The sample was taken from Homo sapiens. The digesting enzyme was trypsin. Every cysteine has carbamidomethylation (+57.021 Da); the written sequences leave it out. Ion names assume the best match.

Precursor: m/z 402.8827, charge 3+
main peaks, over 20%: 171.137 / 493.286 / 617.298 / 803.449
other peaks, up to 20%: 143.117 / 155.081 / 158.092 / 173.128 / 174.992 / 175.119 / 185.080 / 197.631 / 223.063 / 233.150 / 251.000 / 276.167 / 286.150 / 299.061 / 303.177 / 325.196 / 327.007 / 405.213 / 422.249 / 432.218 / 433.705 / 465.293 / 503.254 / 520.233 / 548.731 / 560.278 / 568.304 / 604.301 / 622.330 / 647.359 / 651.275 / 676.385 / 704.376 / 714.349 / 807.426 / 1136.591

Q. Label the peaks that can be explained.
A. y1 +R = 175.12, y2 +Q = 303.18, y3 +E = 432.22, y4 +A = 503.25, y5 +G = 560.28, y6 +G = 617.30, y7 +P = 714.35, y11²⁺ = 568.30, b3 +APR = 325.20, b4 +P = 422.25, b5 +A = 493.29, b7 +PG = 647.36, b8 +G = 704.38, y1-NH3 = 158.09, y2-NH3 = 286.15, a5 = 465.29, a8 = 676.39, int. PG = 155.08

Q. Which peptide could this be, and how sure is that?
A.
1. APRPAPGGAEQR | 99%

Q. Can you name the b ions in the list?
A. b3, b4, b5, b7 and b8.